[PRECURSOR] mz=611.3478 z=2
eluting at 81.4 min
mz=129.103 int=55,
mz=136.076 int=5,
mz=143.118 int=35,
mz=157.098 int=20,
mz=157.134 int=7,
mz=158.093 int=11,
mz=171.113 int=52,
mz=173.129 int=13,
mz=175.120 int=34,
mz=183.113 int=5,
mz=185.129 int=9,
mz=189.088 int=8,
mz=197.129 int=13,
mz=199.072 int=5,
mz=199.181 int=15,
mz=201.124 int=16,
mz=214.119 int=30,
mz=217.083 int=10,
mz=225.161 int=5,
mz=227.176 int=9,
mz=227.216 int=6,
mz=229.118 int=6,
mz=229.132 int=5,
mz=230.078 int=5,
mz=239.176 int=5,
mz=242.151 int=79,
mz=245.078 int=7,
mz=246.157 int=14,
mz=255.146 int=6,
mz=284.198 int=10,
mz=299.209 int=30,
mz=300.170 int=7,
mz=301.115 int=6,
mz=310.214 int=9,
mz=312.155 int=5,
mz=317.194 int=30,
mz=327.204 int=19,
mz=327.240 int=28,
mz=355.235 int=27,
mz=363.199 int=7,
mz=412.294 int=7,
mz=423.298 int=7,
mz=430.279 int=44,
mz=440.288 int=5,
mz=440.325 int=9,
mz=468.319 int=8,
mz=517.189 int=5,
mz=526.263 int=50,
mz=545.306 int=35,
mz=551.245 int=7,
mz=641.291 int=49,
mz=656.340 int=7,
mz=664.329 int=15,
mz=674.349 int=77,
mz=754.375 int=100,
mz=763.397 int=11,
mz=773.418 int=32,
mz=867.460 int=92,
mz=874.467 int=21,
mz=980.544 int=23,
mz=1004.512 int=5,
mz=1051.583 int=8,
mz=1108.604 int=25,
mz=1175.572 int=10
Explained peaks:
mz,ion
136.076,imm. Y
143.118,a2
157.134,AL-CO internal
158.093,y1-NH3
171.113,b2
175.120,y1
185.129,AL internal
189.088,ST internal
199.181,LL-CO internal
201.124,ID-CO internal
227.176,LL internal
229.118,ID internal
242.151,b3
327.240,a4
355.235,b4
363.199,y3
440.325,a5
468.319,b5
526.263,y4
641.291,y5
754.375,y6
867.460,y7
980.544,y8
1051.583,y9
1108.604,y10
Shortlist:
1. LGALLIDYSTR, almost certain
Mods: none | Formula: C55H92N14O17 | Cleavages seen: 9 of 10 | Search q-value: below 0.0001 | Organism: Danio rerio | Precursor neutral mass: 1220.681 Da
Probable co-eluting peptide: GVGIISEGNETVEDIAAR [z=3] - b2 157.098, b3 214.119, y2 246.157, y3 317.194, b4 327.204, y4 430.279, b5 440.288, y5 545.306, y6 674.349, y7 773.418, y8 874.467

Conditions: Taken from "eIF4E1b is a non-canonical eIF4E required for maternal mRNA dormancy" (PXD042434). Source organism: Danio rerio. Proteins were cut into peptides with trypsin. Which fragmentation method? HCD.